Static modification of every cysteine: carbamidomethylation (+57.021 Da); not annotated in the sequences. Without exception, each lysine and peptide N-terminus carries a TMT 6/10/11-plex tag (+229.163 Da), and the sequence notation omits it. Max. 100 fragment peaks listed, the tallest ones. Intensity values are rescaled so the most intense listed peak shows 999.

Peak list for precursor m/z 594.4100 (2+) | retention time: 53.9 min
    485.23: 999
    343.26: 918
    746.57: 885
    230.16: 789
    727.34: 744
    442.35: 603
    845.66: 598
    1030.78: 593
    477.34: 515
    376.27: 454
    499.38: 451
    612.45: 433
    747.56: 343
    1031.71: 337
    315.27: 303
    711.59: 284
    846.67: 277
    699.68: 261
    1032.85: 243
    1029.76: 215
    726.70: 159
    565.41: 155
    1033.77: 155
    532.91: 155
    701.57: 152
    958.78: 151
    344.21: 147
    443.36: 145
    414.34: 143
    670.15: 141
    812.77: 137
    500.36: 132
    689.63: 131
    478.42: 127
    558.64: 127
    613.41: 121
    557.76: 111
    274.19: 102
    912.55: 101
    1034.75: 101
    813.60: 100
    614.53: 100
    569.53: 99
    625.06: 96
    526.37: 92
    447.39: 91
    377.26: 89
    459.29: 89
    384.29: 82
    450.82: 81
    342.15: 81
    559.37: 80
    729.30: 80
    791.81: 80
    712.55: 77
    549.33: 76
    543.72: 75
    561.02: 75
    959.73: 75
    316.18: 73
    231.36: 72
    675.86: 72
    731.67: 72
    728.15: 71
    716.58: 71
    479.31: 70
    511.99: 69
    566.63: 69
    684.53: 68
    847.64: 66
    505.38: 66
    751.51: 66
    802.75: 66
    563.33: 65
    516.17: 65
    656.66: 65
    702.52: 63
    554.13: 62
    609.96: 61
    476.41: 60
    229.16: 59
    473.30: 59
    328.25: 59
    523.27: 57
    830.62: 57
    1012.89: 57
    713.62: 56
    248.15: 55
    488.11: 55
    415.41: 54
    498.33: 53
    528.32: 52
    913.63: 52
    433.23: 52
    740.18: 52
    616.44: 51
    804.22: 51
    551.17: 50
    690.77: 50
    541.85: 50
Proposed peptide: LVGIVTK
Certainty: probable, 95%
Mods: only the fixed ones | Molecular formula: C50[13C]8H104N10[15N]2O13 | Precursor mass error: -0.0 ppm | Backbone bonds with an ion: 6 of 6 | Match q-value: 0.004 | Precursor neutral mass: 1186.805 Da | Stretches of unproven order: none
Assigned peaks: a1+ 315.27, b1+ 343.26, y1+ 376.27, y1+ isotope 377.26, a2+ 414.34, b2+ 442.35, b2+ isotope 443.36, y2-H2O+ 459.29, y2+ 477.34, y2+ isotope 478.42, b3+ 499.38, b3+ isotope 500.36, y3-NH3+ 559.37, b4+ 612.45, b4+ isotope 613.41, y4+ 689.63, y4+ isotope 690.77, b5+ 711.59, b5+ isotope 712.55, y5+ 746.57, y5+ isotope 747.56, y6+ 845.66, y6+ isotope 846.67

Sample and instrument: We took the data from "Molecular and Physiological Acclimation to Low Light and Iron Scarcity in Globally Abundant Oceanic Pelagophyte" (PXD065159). Organism(s): Pelagomonas calceolata. Cell pellets lysed, proteins reduced, alkylated, trypsin digested, C18 desalted, TMT10plex labelled with pooled reference channels, five sets fractionated by high-pH C18 and analysed on an LTQ Orbitrap Velos. The protease here was trypsin. Setup: LTQ Orbitrap Velos, CID. Expect fragment mass errors of up to 0.5 m/z.